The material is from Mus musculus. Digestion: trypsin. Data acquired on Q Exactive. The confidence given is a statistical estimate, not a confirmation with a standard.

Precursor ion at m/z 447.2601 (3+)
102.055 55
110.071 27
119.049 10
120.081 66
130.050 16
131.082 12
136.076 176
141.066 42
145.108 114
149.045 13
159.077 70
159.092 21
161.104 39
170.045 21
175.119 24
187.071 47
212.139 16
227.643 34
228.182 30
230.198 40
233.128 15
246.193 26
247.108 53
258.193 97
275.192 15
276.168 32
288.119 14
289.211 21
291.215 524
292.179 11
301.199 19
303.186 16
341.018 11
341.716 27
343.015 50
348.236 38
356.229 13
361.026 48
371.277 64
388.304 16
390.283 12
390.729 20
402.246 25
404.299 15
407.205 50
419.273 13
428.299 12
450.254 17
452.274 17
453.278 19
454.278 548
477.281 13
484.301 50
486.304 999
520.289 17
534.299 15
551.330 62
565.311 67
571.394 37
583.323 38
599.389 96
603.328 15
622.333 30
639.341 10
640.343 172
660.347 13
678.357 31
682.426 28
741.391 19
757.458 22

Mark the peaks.
291.215 (y1 +K(+144.10)), 454.278 (y2 +Y), 227.643 (y2^2+), 583.323 (y3 +E), 640.343 (y4 +G), 741.391 (y5 +T), 258.193 (b1 +(+144.10)-L), 371.277 (b2 +L), 486.304 (b3 +D), 599.389 (b4 +I), 757.458 (b6 +TG), 565.311 (y3-H2O), 622.333 (y4-H2O), 682.426 (b5-H2O), 230.198 (a1), 571.394 (a4), 131.082 (int TG-CO), 141.066 (int TG-H2O), 159.077 (int TG), 187.071 (int GE), 288.119 (int TGE), 102.055 (Imm-E), 136.076 (Imm-Y), 145.108 (intact tag)

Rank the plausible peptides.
{"(+144.10)-LLDITGEYK(+144.10)": 0.99}

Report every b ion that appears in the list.
b1, b2, b3, b4 and b6.